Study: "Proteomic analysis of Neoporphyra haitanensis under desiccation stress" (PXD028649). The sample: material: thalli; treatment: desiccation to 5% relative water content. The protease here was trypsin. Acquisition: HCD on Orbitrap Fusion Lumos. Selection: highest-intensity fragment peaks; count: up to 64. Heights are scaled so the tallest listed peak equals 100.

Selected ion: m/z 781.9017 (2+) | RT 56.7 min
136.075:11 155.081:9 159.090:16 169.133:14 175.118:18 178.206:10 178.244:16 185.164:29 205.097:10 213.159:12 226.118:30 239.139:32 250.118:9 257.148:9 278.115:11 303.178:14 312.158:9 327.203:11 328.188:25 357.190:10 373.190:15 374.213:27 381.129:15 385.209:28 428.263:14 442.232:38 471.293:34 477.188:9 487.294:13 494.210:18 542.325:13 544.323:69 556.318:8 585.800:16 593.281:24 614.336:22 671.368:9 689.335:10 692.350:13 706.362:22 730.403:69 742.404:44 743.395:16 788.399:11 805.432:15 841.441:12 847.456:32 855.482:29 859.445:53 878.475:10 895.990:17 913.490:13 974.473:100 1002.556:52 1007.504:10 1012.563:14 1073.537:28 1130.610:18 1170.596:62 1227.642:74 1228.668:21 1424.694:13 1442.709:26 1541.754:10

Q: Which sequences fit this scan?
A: FGMPQFIWQGPVR [99%]

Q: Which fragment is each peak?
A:
mz,ion
1227.642,y10
1002.556,y8
742.404,y6
855.482,y7
614.336,y10++
1130.610,y9
175.118,y1
159.090,Imm-W
373.190,internal-PQF
428.263,y4
205.097,b2
556.318,y5

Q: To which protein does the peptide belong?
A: Phycobilisome rod-core linker polypeptide cpcG (cpcG, Q1XDC2, Pyropia yezoensis), residues 192 to 204; the same sequence is also encoded elsewhere (other genes: 1).

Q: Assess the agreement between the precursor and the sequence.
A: The calculated value is m/z 781.9005, and the resulting error is +1.6 ppm.

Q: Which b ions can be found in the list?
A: b2.